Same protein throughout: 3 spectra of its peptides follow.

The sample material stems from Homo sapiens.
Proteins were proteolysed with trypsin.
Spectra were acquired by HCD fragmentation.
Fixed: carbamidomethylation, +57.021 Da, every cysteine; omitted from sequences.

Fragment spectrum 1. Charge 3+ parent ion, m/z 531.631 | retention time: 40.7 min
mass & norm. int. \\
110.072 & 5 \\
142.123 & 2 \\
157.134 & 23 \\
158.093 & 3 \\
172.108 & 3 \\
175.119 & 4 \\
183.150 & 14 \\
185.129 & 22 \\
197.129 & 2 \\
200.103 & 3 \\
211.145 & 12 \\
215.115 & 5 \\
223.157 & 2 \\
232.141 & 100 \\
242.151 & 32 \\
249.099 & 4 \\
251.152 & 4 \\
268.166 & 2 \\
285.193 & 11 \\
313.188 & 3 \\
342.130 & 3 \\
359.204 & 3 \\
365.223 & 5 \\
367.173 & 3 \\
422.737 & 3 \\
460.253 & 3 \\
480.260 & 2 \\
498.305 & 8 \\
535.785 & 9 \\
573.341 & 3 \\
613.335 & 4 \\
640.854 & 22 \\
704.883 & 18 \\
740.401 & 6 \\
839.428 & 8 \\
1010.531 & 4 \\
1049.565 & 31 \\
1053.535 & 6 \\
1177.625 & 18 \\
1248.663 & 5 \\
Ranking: {"LAGAPLPEDRIIDGR": "99%"}
Identified fragments:
175.119 → y1
232.141 → y2
460.253 → y4
573.341 → y5
365.223 → y6²⁺
422.737 → y7²⁺
535.785 → y9²⁺
640.854 → y11²⁺
704.883 → y13²⁺
740.401 → y14²⁺
185.129 → b2
242.151 → b3
313.188 → b4
158.093 → y1-NH3
215.115 → y2-NH3
1053.535 → y9-NH3
157.134 → a2
285.193 → a4
183.150 → internal-PL-CO
200.103 → internal-AGA
211.145 → internal-PL
342.130 → internal-PED
498.305 → internal-DRII

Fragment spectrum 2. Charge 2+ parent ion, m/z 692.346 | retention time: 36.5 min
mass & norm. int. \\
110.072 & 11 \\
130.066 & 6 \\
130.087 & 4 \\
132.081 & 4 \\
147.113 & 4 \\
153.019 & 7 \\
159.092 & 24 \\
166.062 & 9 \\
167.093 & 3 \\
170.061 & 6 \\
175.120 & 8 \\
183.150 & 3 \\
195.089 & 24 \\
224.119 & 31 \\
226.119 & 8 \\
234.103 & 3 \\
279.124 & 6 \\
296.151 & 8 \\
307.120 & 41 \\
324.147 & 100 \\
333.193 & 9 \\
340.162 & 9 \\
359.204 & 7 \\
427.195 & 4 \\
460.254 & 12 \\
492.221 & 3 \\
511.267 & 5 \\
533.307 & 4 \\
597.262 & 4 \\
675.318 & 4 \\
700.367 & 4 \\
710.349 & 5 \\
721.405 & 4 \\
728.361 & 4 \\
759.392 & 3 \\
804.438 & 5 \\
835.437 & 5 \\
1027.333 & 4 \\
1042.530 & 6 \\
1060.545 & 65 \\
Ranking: {"WHPQNSTSIWK": "99%"}
Identified fragments:
147.113 → y1
333.193 → y2
533.307 → y4
835.437 → y7
1060.545 → y9
324.147 → b2
130.087 → y1-NH3
1042.530 → y9-H2O
296.151 → a2
226.119 → internal-PQ
340.162 → internal-PQN
427.195 → internal-PQNS
110.072 → Imm-H
159.092 → Imm-W

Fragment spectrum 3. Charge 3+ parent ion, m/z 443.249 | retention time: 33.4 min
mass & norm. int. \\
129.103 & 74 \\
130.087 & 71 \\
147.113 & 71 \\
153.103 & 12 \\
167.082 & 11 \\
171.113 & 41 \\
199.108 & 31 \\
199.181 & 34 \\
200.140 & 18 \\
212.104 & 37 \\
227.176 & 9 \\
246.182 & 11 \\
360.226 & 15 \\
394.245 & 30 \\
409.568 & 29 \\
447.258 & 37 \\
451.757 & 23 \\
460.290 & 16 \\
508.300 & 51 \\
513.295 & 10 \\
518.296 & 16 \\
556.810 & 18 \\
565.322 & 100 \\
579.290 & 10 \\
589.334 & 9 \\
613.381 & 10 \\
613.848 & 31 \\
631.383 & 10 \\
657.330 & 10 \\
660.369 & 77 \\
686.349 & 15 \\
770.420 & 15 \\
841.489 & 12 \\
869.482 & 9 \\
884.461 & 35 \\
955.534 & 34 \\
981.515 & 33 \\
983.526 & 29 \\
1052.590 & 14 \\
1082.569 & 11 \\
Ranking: {"TPNIDRLASGGVK": "99%"}
Identified fragments:
147.113 → y1
246.182 → y2
360.226 → y4
447.258 → y5
518.296 → y6
631.383 → y7
394.245 → y8²⁺
451.757 → y9²⁺
508.300 → y10²⁺
565.322 → y11²⁺
613.848 → y12²⁺
409.568 → y12³⁺
199.108 → b2
1082.569 → b11
129.103 → y1-H2O
130.087 → y1-NH3
556.810 → y11-NH3²⁺
171.113 → a2
212.104 → internal-PN

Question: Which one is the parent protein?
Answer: Steryl-sulfatase (STS, P08842).

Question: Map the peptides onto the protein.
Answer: TPNIDRLASGGVK (52-64), LAGAPLPEDRIIDGR (410-424), WHPQNSTSIWK (455-465).

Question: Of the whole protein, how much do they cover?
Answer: The covered part amounts to 39 of 583 residues (7%).